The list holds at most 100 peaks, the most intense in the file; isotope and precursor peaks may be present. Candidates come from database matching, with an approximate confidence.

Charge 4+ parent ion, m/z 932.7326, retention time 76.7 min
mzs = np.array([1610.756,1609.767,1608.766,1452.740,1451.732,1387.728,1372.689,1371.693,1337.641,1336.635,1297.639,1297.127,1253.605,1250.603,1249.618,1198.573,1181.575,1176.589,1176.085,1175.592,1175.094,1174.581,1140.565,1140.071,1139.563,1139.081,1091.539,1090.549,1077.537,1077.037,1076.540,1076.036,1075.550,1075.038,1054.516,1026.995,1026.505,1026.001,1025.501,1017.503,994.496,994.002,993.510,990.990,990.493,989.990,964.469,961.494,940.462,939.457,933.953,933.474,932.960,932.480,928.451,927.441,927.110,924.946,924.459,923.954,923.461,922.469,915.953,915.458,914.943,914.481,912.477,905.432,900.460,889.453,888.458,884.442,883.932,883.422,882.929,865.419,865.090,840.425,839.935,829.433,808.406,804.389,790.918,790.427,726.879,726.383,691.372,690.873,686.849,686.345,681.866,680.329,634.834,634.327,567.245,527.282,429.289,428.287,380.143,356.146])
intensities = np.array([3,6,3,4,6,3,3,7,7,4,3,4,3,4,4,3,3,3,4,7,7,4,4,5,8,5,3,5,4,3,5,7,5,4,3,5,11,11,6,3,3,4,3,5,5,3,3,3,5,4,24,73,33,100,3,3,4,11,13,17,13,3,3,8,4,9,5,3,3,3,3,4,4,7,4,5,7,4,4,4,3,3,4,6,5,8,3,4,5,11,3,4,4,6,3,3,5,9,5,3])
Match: (ac)-KQSKPVTTPEEIAQVATISANGDKDIGNIISDAM(ox)K
Confidence: very low
Peak annotations:
- 567.245: y5+
- 680.329: y6+
- 964.469: y9+
- 882.929: y17++
- 939.457: y18++
- 989.990: y19++
- 1025.501: y20++
- 1075.038: y21++
- 1139.081: y22++
- 1174.581: y23++
- 634.327: b11++
- 690.873: b12++
- 726.383: b13++
- 790.427: b14++
- 527.282: b14+++
- 993.510: y20-CH4SO++
- 1249.618: b11-H2O+
- 1250.603: b11-NH3+
- 681.866: b12-H2O++
- 356.146: internal-PEE
- 634.834: b11++ iso1
- 691.372: b12++ iso1
- 726.879: b13++ iso1
- 990.493: y19++ iso1
- 990.990: y19++ iso2
- 1026.001: y20++ iso1
- 1026.505: y20++ iso2

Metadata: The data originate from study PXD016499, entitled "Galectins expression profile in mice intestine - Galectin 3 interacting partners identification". Sample from Mus musculus. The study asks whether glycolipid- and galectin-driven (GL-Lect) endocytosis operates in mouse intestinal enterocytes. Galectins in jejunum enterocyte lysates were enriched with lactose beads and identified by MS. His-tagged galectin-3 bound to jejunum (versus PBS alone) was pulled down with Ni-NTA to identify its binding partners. The sample: strain: C57BL/6; material: jejunum enterocytes. The protein sample was treated with trypsin for digestion. The method of fragmentation was HCD.